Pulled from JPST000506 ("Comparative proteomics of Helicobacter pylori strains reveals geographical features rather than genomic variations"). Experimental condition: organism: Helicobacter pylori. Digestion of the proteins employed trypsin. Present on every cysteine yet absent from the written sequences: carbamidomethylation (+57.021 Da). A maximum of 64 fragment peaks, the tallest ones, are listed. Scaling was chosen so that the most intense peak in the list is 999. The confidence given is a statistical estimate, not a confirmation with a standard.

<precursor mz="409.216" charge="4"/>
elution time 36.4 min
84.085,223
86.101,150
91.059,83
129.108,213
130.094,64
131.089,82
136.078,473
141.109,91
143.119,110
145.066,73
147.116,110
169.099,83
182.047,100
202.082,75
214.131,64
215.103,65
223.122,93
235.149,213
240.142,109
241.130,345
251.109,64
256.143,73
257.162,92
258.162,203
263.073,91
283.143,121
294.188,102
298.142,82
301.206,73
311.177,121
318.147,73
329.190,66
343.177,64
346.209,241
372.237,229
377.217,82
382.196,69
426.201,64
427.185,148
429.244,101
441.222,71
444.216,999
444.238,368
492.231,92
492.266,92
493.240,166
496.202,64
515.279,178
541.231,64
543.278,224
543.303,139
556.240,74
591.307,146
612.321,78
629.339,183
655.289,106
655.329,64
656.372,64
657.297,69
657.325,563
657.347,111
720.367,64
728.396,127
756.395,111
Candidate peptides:
1) TRADVNVASGGLM[+15.9949]AQK - 0.99
Modifications: oxidation on M13
Calculated monoisotopic mass: 1632.8254 Da
Share of listed intensity explained: 40%
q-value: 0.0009
Order taken from the database: T1-A3, A8-S9, G10-L12, A14-K16
Labelled peaks:
* 202.082 = internal SGG
* 240.142 = b2-18
* 241.130 = b2-17
* 311.177 = b3-18
* 318.147 = internal GLM[+15.9949]
* 329.190 = b3
* 346.209 = y3
* 426.201 = b4-18
* 427.185 = b4-17
* 429.244 = y4-64
* 444.216 = b4
* 493.240 = y4
* 543.278 = b5
* 656.372 = y7-64
* 657.325 = b6
* 720.367 = y7
* 728.396 = a7
* 756.395 = b7